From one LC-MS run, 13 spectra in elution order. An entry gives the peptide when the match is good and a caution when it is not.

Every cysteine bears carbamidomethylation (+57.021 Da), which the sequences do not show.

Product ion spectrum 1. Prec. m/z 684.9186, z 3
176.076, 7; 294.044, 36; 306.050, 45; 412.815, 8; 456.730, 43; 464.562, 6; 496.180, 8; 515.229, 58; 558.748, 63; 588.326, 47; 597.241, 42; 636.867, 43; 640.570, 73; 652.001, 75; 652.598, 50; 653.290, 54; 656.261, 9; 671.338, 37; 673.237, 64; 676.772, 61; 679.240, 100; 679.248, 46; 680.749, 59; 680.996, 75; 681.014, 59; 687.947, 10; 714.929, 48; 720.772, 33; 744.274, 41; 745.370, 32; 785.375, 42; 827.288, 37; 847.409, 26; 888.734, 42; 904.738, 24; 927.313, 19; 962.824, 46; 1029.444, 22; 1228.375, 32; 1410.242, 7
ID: DDSHS(ph)AEDSEDEKEDHK
Confidence: long shot, 25%
Other contenders: DDS(ph)HSAEDSEDEKEDHK, long shot, 25%; DDSHSAEDS(ph)EDEKEDHK, long shot, 10%
Same sequence; the site is what is uncertain.
Marked peaks (first sequence):
y8++ 515.229
y9++ 558.748
parent-NH3+++ 679.240
y6 785.375
y8 1029.444

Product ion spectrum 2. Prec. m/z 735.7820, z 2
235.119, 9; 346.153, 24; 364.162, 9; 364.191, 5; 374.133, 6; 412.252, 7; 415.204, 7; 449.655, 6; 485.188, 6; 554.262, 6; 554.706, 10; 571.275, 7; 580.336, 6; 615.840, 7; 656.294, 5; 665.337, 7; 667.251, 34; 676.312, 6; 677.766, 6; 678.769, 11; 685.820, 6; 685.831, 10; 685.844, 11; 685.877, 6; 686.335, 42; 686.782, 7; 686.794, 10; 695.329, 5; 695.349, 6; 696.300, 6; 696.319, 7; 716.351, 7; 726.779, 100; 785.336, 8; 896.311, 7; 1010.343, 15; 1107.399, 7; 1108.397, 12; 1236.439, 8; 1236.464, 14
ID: HPEPGGSCVY(ph)CK
Confidence: very likely, 90%
Other contenders: n/a
Cleavages seen: 5 of 11
Marked peaks:
b2 235.119
b3-H2O 346.153
b3 364.162
y11++ 667.251
parent-H3PO4++ 686.794
parent-H2O++ 726.779
y6 896.311
y8 1010.343
y9 1107.399
y10 1236.439

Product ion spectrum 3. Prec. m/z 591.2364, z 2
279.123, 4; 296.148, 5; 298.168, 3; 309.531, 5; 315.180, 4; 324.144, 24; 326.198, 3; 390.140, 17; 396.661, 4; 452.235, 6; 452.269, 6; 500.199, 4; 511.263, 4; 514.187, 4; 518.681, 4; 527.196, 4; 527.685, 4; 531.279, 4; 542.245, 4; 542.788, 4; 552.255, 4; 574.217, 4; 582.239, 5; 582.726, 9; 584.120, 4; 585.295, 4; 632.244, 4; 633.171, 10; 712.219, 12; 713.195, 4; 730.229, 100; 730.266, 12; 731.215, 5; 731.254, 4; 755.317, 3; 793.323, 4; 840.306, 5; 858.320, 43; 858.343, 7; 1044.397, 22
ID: HWKPY(ph)Y(ph)K
Confidence: near certain, 99%
Other contenders: n/a
Cleavages seen: 5 of 6
Marked peaks:
a2 296.148
internal-WK 315.180
b2 324.144
y2 390.140
b5++ 396.661
b3 452.235
y6-NH3++ 514.187
b4-H2O 531.279
parent-H3PO4++ 542.245
parent-NH3++ 582.726
internal-PY(ph)Y(ph) 584.120
y3 633.171
y4-NH3 713.195
y4 730.229
y5 858.320
y6 1044.397

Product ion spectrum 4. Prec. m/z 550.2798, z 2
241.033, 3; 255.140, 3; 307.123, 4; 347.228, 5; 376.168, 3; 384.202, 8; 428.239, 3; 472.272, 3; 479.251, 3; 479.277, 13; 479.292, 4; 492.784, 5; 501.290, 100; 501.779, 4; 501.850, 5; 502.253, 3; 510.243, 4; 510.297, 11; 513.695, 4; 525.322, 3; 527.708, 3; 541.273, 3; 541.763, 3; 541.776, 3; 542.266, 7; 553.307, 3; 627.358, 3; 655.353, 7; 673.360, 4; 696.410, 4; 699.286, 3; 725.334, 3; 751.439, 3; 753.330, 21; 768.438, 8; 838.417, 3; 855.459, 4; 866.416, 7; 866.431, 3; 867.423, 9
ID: RGTS(ph)TGIISK
Confidence: likely, 70%
Other contenders: RGT(ph)STGIISK, long shot, 15%; RGTST(ph)GIISK, long shot, 10%
Same sequence; the site is what is uncertain.
Marked peaks (first sequence):
y3 347.228
b4-H3PO4 384.202
b9-H3PO4++ 428.239
parent-H3PO4++ 501.290
parent-H2O++ 541.273
parent-NH3++ 541.763
parent-H2O++ isotope 541.776
b6-H3PO4 542.266
b7-H3PO4 655.353
a7 725.334
b7 753.330
b8-H3PO4 768.438
a8 838.417
b9-H3PO4 855.459
b8 866.416

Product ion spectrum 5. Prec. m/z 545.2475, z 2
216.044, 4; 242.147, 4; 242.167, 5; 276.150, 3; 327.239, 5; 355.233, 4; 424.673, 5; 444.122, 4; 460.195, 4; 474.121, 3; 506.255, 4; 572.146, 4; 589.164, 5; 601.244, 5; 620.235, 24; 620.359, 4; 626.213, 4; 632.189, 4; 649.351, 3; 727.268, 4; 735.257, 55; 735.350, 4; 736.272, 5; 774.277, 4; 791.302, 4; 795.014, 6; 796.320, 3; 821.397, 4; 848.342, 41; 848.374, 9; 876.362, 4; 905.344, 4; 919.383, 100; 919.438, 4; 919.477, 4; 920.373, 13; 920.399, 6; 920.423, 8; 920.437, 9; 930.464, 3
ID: AVALDTY(ph)EK
Confidence: near certain, 99%
Other contenders: n/a
Cleavages seen: 5 of 8
Marked peaks:
b3 242.147
y2 276.150
a4 327.239
b4 355.233
y6++ 424.673
y7++ 460.195
y4 620.235
y5 735.257
b7-H2O 796.320
y6 848.342
y7 919.383

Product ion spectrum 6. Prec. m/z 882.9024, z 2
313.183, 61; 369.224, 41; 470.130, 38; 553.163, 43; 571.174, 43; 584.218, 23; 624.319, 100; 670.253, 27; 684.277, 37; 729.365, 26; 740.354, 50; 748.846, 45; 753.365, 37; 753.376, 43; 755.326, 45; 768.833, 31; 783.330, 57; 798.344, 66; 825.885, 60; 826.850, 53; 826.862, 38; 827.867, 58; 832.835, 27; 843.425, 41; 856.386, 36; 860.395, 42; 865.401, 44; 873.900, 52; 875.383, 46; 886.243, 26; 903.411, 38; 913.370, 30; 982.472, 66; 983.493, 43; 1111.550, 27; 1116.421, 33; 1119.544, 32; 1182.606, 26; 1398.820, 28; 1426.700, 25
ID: LPEY(ph)TVTQESGPAHR
Confidence: very likely, 90%
Other contenders: n/a
Cleavages seen: 5 of 14
Marked peaks:
internal-PEY(ph) 470.130
y6 624.319
internal-PEY(ph)TV 670.253
b5 684.277
y7 753.365
y13-H2O++ 768.833
b6 783.330
parent-H2O++ 873.900
y9 982.472
y11 1182.606

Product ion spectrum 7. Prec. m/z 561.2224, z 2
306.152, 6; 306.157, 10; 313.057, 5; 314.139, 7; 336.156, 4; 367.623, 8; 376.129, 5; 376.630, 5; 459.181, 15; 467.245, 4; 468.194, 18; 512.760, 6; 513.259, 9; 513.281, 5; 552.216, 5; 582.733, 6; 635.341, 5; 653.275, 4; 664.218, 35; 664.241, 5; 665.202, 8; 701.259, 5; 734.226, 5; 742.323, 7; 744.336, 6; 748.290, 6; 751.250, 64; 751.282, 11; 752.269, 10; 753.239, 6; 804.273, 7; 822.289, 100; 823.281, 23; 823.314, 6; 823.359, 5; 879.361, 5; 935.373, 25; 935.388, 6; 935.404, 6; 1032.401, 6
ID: GELASY(ph)DMR
Confidence: near certain, 99%
Other contenders: n/a
Cleavages seen: 6 of 8
Marked peaks:
y2 306.157
y5++ 376.129
y7-H2O++ 459.181
y7++ 468.194
parent-H2O++ 552.216
y4 664.218
b6 701.259
y5-NH3 734.226
y5 751.250
y6-H2O 804.273
y6 822.289
y7 935.373

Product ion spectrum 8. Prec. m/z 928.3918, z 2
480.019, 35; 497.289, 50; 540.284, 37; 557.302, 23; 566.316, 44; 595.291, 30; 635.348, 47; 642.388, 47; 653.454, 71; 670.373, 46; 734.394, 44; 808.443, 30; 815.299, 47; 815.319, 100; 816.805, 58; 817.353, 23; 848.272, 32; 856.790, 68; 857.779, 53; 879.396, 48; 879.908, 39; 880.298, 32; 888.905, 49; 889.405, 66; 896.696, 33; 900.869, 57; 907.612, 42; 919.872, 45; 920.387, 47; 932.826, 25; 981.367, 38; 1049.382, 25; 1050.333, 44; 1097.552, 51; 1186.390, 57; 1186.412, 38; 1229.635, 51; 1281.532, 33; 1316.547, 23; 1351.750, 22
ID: LISQDIHS(ph)NTY(ph)NYK
Confidence: toss-up, 40%
Other contenders: LISQDIHS(ph)NTYNY(ph)K, long shot, 25%; LISQDIHSNTY(ph)NY(ph)K, long shot, 15%; LISQDIHS(ph)NT(ph)YNYK, long shot, 5%
Same sequence; the site is what is uncertain.
Marked peaks (first sequence):
b5 557.302
b6 670.373
y12++ 815.299
parent-H3PO4++ 879.396
parent-NH3++ 919.872
y8 1186.390
y10-H3PO4 1316.547

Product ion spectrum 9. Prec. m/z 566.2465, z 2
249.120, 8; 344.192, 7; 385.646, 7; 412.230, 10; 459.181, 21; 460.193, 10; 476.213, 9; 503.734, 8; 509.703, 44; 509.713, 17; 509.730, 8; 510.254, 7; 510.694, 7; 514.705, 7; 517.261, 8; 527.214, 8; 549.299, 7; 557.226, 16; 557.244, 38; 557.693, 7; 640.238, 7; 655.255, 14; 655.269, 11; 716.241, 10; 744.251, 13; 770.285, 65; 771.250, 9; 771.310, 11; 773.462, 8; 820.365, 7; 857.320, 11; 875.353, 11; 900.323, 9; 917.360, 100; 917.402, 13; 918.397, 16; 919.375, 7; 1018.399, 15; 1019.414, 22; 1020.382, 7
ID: LTFDY(ph)HQK
Confidence: near certain, 99%
Other contenders: n/a
Cleavages seen: 6 of 7
Marked peaks:
y5++ 385.646
y3 412.230
y6++ 459.181
y7++ 509.703
parent-H3PO4++ 517.261
parent-H2O++ 557.244
y4 655.255
y5 770.285
b6 857.320
y6-NH3 900.323
y6 917.360
y7 1018.399

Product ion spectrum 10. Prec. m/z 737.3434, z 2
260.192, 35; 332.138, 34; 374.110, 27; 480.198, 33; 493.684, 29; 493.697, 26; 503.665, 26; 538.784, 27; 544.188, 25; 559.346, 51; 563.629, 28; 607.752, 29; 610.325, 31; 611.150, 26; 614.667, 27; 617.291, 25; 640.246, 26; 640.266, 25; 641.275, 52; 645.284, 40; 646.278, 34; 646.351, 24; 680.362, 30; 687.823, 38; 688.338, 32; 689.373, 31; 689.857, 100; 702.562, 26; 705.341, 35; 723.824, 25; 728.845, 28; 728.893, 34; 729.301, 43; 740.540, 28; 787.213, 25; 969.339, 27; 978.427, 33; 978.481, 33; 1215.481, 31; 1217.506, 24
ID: RYDGS(ph)QQALDLK
Confidence: toss-up, 60%
Other contenders: RY(ph)DGSQQALDLK, long shot, 30%
Same sequence; the site is what is uncertain.
Marked peaks (first sequence):
y2 260.192
b8++ 493.684
y5 559.346
b10++ 607.752
b8-NH3 969.339

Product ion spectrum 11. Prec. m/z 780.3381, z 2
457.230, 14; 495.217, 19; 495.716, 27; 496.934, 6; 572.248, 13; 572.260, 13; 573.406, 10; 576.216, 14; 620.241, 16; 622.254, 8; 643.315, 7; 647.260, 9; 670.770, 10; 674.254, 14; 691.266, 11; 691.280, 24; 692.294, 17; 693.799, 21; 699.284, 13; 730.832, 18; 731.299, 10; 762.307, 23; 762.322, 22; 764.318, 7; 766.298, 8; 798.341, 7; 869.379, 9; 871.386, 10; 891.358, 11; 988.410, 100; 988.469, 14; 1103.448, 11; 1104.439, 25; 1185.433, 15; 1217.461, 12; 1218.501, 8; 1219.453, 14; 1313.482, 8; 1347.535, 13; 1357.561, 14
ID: VLEDDPEAAY(ph)TTR
Confidence: near certain, 99%
Other contenders: n/a
Cleavages seen: 7 of 12
Marked peaks:
b4 457.230
b5 572.260
y4 620.241
y11++ 674.254
y5 691.280
y6 762.322
b7 798.341
b8 869.379
y7 891.358
y8 988.410
y9 1103.448
y11 1347.535

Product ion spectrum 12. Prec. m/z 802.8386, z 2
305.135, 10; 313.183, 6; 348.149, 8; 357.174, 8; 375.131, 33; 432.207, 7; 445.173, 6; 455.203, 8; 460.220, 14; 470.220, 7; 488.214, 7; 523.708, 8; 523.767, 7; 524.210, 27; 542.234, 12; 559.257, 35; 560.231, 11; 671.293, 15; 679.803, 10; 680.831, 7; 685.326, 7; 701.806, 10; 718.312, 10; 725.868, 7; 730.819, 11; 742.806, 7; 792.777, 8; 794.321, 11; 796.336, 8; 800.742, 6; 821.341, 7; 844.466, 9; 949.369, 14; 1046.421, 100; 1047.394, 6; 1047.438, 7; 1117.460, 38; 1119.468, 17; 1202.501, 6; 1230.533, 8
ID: MDQIAPESDY(ph)SLR
Confidence: very likely, 85%
Other contenders: n/a
Cleavages seen: 5 of 12
Marked peaks:
internal-DQI 357.174
b3 375.131
a4 460.220
b4 488.214
y8++ 523.708
b5-NH3 542.234
b5 559.257
y11-NH3++ 671.293
y11++ 679.803
parent-NH3++ 794.321
y7 949.369
y8 1046.421
y9 1117.460
y10 1230.533

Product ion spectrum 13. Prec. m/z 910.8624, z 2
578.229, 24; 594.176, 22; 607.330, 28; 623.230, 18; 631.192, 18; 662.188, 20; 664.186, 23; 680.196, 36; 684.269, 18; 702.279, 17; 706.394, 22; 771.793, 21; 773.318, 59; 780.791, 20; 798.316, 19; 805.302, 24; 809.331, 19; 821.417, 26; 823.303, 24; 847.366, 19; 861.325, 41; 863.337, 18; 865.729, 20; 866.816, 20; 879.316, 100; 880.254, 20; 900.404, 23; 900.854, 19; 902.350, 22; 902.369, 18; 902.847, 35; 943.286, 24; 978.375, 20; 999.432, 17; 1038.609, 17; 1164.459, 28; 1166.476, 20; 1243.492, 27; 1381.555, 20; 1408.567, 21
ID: VLNS(ph)YWVGEDSTY(ph)K
Confidence: likely, 70%
Other contenders: VLNSY(ph)WVGEDSTY(ph)K, long shot, 15%
Same sequence; the site is what is uncertain.
Marked peaks (first sequence):
y4 578.229
internal-NS(ph)YW 631.192
y13++ 861.325
y7 879.316
parent-NH3++ 902.350
parent-NH3++ isotope 902.847
y8 978.375
b8 999.432
y9 1164.459
b10 1243.492

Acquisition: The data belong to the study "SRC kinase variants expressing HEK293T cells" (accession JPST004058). Species of origin: Homo sapiens. Sample conditions: strain: HEK293T; material: cell lysate; extract: TiO2 phosphopeptide enrichment. Proteolytic enzyme: trypsin.